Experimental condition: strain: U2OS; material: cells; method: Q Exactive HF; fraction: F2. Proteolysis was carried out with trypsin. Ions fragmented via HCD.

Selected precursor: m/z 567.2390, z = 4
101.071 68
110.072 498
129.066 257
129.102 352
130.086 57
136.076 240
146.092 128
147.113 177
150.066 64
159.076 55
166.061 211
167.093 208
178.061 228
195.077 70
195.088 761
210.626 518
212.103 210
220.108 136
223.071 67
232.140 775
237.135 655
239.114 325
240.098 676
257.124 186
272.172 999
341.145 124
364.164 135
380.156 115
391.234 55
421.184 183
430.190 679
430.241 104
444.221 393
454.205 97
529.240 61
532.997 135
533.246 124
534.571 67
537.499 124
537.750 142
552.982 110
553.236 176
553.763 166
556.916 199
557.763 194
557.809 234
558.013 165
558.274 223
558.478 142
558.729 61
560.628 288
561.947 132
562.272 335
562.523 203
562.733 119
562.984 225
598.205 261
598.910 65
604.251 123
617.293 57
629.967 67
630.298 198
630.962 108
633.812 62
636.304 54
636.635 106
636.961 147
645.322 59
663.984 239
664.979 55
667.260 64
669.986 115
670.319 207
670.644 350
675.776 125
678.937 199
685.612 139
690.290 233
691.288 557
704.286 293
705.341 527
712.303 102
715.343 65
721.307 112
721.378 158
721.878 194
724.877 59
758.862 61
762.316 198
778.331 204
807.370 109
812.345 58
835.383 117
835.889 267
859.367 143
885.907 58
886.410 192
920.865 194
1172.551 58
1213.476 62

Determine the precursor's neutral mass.
Neutral mass: 2264.927 Da; formula: (m/z − 1.00728) × 4.

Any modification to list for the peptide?
Yes. To report: carbamidomethylation on C3, carbamidomethylation on C9 and carbamidomethylation on C15.

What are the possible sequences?
GHC[+57.0215]QDINEC[+57.0215]RHPGTC[+57.0215]PDGR
Reliability: firm, 99%

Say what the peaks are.
101.071: imm Q
110.072: imm H
167.093: a2
178.061: b3²⁺
195.088: b2
232.140: y2
421.184: y8-H2O²⁺
430.190: y8²⁺
444.221: y4
552.982: y18⁴⁺
553.236: y18⁴⁺ 13C
556.916: y14³⁺
562.733: precursor-H2O⁴⁺
562.984: precursor-NH3⁴⁺
598.205: b5
604.251: y5
678.937: b17³⁺
691.288: y17³⁺
704.286: b11²⁺
712.303: y12-H2O²⁺
721.307: y12²⁺
762.316: y7
778.331: y13²⁺
859.367: y8